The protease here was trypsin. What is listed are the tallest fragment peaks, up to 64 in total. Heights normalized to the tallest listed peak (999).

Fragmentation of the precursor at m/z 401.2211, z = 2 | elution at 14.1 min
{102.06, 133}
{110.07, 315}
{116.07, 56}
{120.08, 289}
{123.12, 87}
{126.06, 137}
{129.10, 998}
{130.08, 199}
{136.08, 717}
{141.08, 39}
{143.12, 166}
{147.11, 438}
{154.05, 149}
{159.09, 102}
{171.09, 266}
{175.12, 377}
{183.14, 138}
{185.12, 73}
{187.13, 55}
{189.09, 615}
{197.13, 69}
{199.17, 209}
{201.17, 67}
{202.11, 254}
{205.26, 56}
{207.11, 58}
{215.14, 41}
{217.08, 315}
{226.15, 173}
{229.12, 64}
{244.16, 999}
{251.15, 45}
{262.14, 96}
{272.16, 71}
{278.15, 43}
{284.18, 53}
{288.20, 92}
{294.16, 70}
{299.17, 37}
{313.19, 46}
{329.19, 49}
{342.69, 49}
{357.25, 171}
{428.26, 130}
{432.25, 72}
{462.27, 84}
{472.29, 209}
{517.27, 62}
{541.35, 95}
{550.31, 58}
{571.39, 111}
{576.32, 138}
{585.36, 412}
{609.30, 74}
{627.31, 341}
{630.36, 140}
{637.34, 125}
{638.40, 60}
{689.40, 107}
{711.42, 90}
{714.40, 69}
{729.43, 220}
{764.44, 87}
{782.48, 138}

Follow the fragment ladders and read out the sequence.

A precursor at m/z 401.2211 with charge 2+ means a neutral mass of 800.428 Da.

Here is the y series, read from the C-terminus and starting from water plus a proton (19.018):
y1 147.11: +128.09 = K
y2 244.16: +97.05 = P
y3 357.25: +113.09 = L/I
y5 585.36: +228.11 = a mass that would fit D + L/I, or E + V, or M + P
y6 714.40: +129.04 = E
Step from the last y ion to MH+: 87.03 = S

That gives SE[gap 228.11]LPK; these steps do not settle the rest. L is written for L/I.

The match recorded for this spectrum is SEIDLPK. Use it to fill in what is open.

Gap 228.11 -> ID (228.111)
Its calculated mass is 800.428 Da, and the precursor gives 800.428.

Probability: 90%
Close rivals: TDVEIPK [5%]
Identified fragments (top candidate):
| m/z | ion |
|---|---|
| 129.10 | y1-H2O |
| 130.08 | y1-NH3 |
| 147.11 | y1 |
| 189.09 | a2 |
| 217.08 | b2 |
| 244.16 | y2 |
| 284.18 | y5-H2O^2 |
| 357.25 | y3 |
| 585.36 | y5 |
| 714.40 | y6 |